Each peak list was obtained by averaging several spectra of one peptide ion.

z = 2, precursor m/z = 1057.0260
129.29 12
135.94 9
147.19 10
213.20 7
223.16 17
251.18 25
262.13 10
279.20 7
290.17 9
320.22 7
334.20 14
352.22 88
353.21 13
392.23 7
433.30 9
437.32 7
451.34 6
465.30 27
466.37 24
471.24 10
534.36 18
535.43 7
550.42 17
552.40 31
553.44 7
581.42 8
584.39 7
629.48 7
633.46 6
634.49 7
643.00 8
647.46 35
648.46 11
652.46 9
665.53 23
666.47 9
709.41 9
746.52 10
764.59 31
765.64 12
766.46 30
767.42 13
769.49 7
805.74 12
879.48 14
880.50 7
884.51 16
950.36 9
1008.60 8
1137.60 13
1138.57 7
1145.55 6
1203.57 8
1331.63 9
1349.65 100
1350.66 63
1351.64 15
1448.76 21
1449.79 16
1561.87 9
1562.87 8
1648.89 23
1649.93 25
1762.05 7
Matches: {"TIHISLVPDEEIGGADGFDK": "very high"}
Calculated monoisotopic mass: 2112.0375 Da | Cleavages seen: 16 of 19 | Residues whose order the peaks leave open: T1-I2, P8-D9, G17-F18
Matched peaks: 129.29 y1-18; 147.19 y1; 262.13 y2; 334.20 b3-18; 352.22 b3; 353.21 b3 isotope; 392.23 y3-17; 437.32 a4; 465.30 b4; 466.37 y4; 534.36 b5-18; 552.40 b5; 553.44 b5 isotope; 581.42 y5; 634.49 y6-18; 647.46 b6-18; 648.46 b6-18 isotope; 652.46 y6; 665.53 b6; 666.47 b6 isotope; 709.41 y7; 746.52 b7-18; 764.59 b7; 765.64 b7 isotope; 766.46 y8; 767.42 y8 isotope; 879.48 y9; 880.50 y9 isotope; 950.36 y18^2+; 1008.60 y10; 1137.60 y11; 1138.57 y11 isotope; 1331.63 y13-18; 1349.65 y13; 1350.66 y13 isotope; 1448.76 y14; 1449.79 y14 isotope; 1561.87 y15; 1562.87 y15 isotope; 1648.89 y16; 1649.93 y16 isotope; 1762.05 y17

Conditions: The sample derives from Zea mays. Method used for fragmentation: HCD. Fragment masses are of low resolution, good to about 0.5 m/z.